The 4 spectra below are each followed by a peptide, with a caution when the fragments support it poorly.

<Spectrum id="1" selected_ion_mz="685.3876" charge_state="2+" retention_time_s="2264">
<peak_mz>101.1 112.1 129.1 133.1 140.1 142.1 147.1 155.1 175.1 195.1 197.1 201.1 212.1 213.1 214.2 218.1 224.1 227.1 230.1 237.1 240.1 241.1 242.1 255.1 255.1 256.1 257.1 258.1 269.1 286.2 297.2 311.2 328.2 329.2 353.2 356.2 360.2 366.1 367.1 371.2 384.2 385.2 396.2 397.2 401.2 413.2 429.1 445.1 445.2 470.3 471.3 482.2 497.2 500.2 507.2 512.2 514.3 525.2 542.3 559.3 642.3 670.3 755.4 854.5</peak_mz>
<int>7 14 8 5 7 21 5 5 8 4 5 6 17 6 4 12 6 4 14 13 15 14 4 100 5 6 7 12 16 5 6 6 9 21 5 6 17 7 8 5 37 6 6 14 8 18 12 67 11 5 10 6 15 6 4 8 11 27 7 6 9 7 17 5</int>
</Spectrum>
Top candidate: (ac)-VLESVVADLLNR
Confidence: fairly confident, 90%
Formula: C60H104N16O20 | Protein: Vacuolar protein sorting 13 homolog C (Vps13c, A0A8I5ZMR7) | Observed mass: 1368.761 Da
Explained peaks: 142.1 -> b1, 175.1 -> y1, 227.1 -> a2, 237.1 -> b2-H2O, 255.1 -> b2, 356.2 -> a3, 366.1 -> b3-H2O, 384.2 -> b3, 471.3 -> b4, 497.2 -> y4-H2O, 542.3 -> a5

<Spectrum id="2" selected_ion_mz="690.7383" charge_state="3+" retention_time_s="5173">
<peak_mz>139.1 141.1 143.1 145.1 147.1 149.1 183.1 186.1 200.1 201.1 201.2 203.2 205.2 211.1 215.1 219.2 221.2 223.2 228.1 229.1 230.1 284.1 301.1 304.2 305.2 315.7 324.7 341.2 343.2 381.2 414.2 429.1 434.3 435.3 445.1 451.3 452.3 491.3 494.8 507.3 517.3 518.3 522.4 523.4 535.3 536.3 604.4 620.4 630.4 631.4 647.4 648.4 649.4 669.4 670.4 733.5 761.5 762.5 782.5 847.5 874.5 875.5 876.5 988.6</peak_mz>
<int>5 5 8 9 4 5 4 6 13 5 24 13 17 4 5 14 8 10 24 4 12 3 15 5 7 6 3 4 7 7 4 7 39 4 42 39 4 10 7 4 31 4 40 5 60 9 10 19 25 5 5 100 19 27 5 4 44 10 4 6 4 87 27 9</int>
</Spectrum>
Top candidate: not identified
Observed mass: 2069.193 Da

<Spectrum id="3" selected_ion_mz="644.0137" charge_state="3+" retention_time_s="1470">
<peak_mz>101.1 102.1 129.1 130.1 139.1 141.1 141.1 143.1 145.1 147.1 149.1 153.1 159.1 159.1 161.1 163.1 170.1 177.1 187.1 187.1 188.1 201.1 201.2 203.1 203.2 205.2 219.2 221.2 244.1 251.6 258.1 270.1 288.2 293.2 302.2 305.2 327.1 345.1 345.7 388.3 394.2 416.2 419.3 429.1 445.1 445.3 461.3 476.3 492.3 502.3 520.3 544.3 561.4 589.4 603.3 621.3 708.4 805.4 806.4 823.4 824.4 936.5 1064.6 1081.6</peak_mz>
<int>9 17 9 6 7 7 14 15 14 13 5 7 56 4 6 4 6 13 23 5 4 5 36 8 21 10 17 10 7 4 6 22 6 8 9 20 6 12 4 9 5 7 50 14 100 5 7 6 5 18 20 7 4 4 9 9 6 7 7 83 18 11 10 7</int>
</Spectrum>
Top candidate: (itraq8)-NTTSDLQK(itraq8)AGEGT
Confidence: fairly confident, 90%
Formula: C66[13C]14H136N22[15N]2O30 | Observed mass: 1929.019 Da
Explained peaks: 102.1 -> y1-H2O, 159.1 -> y2-H2O, 177.1 -> y2, 288.2 -> y3-H2O, 345.1 -> y4-H2O, 416.2 -> y5-H2O, 419.3 -> b1, 492.3 -> a2, 502.3 -> b2-H2O, 520.3 -> b2, 621.3 -> b3, 708.4 -> b4, 805.4 -> b5-H2O, 823.4 -> b5, 824.4 -> b5 13C, 936.5 -> b6, 1064.6 -> b7

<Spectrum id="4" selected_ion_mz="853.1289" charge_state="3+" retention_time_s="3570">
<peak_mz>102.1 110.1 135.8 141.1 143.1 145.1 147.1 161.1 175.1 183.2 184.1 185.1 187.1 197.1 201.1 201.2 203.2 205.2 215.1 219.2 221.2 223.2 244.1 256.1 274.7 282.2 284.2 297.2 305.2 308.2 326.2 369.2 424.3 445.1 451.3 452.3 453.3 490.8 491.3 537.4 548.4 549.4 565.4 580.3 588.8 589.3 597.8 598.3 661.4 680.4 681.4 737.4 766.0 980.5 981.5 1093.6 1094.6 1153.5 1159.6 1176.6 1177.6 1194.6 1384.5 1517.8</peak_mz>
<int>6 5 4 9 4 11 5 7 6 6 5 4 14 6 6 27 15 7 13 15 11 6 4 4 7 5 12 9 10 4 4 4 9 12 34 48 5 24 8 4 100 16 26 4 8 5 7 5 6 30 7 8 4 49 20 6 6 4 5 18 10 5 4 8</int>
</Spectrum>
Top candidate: (ac)-M(ox)HPSSLRPGRLALSPVPRGLSDR
Confidence: tentative, 45%
Also possible: none of these (tentative, 55%)
Observed mass: 2556.365 Da
Explained peaks: 110.1 -> imm H, 175.1 -> y1, 256.1 -> b4^2+, 424.3 -> b3, 580.3 -> b5-H2O, 598.3 -> b5, 980.5 -> y18^2+

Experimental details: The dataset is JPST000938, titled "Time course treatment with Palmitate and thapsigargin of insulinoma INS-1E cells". This one is from Rattus rattus. Proteolysis was carried out with trypsin. The fragmentation method was HCD, and the measurements were made on LTQ Orbitrap Velos. The fragment scans are low resolution (about ±0.5 m/z).